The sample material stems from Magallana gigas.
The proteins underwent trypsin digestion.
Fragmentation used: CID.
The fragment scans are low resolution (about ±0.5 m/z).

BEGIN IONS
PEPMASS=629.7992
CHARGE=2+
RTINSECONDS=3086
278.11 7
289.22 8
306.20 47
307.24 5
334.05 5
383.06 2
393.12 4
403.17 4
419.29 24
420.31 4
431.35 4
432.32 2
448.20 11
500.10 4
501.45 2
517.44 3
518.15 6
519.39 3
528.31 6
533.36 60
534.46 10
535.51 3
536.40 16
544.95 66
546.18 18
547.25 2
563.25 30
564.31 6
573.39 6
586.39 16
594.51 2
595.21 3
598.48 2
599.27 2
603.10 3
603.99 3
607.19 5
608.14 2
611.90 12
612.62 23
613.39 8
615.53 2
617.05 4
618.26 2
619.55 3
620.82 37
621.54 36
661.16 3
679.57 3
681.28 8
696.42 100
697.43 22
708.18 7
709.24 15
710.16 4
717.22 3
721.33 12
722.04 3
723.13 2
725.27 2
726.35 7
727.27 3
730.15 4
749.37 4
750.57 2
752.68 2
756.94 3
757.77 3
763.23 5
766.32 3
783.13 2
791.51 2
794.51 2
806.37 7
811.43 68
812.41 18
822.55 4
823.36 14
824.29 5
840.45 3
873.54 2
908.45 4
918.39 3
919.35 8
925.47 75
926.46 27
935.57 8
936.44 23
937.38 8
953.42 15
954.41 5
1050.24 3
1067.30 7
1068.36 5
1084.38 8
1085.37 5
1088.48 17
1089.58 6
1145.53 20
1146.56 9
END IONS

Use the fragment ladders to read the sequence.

Neutral precursor mass: 1257.584 Da, from m/z 629.7992 at charge 2+.

y series, read from the C-terminus, starting from water plus a proton (19.018):
y? 419.29: +400.27 = a stretch of undetermined residues
y? 533.36: +114.07 = N
y? 696.42: +163.06 = Y
y? 811.43: +115.01 = D
y? 925.47: +114.04 = N
y? 1088.48: +163.01 = Y
y? 1145.53: +57.05 = G
Difference between MH+ and the last y ion: 113.06 = L/I

Take a proton (1.007) as the start and read the b series from the N-terminus:
b? 448.20: +447.19 = a stretch of undetermined residues
b? 563.25: +115.05 = D
b? 726.35: +163.10 = Y
b? 840.45: +114.10 = N
b? 953.42: +112.97 = L/I
MH+ minus water minus the last b ion: 287.16 = tentatively M + R, or T + W, order unknown

Reading, N- to C-terminus: LGYNDYNL{287.16} (unresolved stretches are given as masses). Read L as L or I.

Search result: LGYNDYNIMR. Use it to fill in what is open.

The gap of 287.16 is MR, calculated 287.142.
Calculated mass 1257.581 Da; observed 1257.584 Da.

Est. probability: 0.99
Assignments:
ion	m/z
y5	696.42
y7	925.47
y6	811.43
y8++	544.95
y4	533.36
y2 or a3	306.20
prec-H2O++	620.82
b5	563.25
y7 13C	926.46
y3	419.29
b8-NH3	936.44
y5 13C	697.43
y9	1145.53
y6 13C	812.41
y8	1088.48
b6-NH3	709.24
b8	953.42
b7-NH3	823.36
b4	448.20
y4 13C	534.46
y9 13C	1146.56
b8-NH3 13C	937.38
y2-NH3	289.22
b6	726.35
b5 13C	564.31
y8 13C	1089.58
b7-NH3 13C	824.29
b8 13C	954.41
b6-NH3 13C	710.16
y7-NH3	908.45
b7	840.45
b6 13C	727.27